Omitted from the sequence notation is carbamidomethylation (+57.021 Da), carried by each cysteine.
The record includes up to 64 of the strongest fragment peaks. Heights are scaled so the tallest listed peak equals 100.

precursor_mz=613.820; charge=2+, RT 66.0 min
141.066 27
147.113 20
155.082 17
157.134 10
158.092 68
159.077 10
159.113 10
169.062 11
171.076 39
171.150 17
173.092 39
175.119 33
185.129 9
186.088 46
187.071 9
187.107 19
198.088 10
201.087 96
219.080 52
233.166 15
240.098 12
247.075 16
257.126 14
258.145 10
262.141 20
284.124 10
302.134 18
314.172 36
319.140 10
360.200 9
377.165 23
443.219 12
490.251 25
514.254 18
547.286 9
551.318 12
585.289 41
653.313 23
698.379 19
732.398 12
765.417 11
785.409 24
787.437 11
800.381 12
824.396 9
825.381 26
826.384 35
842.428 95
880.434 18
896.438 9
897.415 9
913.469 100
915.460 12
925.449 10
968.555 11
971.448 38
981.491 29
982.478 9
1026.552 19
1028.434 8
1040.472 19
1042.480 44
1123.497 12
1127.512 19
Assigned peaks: 157.134: int(IA-CO) | 158.092: y1-NH3 | 173.092: a2 | 175.119: y1 | 185.129: int(IA) | 201.087: b2 | 258.145: int(GSI) | 314.172: b3 | 443.219: y3 | 514.254: y4 | 585.289: y5 | 698.379: y6 | 785.409: y7 | 842.428: y8 | 896.438: y9-NH3 | 913.469: y9 | 1026.552: y10
Peptide: AEIAGSIAAHMR
Posterior probability: 0.99
Mods: none | Molecular formula: C51H87N17O16S | Calculated monoisotopic mass: 1225.6237 Da | Taxon: Rattus norvegicus | Neutral mass: 1225.625 Da

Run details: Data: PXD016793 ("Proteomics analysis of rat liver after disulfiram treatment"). The biological source of the sample is Rattus norvegicus. Experimental condition: strain: Sprague-Dawley; material: liver; treatment: none (standard diet alone); dose: 0 mg/kg body weight; medium: standard diet; time: 12 weeks. Protein digestion was performed with trypsin. Instrument = Q Exactive; fragmentation = HCD.